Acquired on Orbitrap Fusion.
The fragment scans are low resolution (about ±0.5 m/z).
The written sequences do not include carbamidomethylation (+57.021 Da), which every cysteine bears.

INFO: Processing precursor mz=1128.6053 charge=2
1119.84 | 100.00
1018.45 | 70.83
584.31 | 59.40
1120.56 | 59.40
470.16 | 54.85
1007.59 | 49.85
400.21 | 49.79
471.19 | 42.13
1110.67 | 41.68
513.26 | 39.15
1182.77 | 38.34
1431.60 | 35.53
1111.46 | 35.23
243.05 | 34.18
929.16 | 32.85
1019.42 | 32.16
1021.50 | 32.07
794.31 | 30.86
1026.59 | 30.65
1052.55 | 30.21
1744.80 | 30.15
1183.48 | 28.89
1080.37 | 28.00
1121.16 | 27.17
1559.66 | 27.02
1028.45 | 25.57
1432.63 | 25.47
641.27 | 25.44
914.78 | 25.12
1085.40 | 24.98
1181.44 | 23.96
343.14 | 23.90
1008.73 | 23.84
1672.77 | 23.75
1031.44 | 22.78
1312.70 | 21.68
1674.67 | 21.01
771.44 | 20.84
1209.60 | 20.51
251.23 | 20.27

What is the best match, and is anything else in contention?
{"LEVQATDR(+10.01)EENK(+8.01)QIALGTSK(+8.01)": 0.99}

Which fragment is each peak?
343.14 y3, 400.21 y4, 513.26 y5, 584.31 y6, 1007.59 y18++, 243.05 b2, 470.16 b4, 1052.55 b9, 1181.44 b10, 1431.60 b12, 1559.66 b13, 1672.77 b14, 929.16 b16++, 771.44 b13-H2O++, 1119.84 precursor-H2O++, 1120.56 precursor-NH3++, 1432.63 b12 M+1

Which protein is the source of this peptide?
DNA topoisomerase 1 (TOP1, P11387), residues 701 to 720.

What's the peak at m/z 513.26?
Identity of m/z 513.26: y5 - the last 5 residues (LGTSK), charge 1+.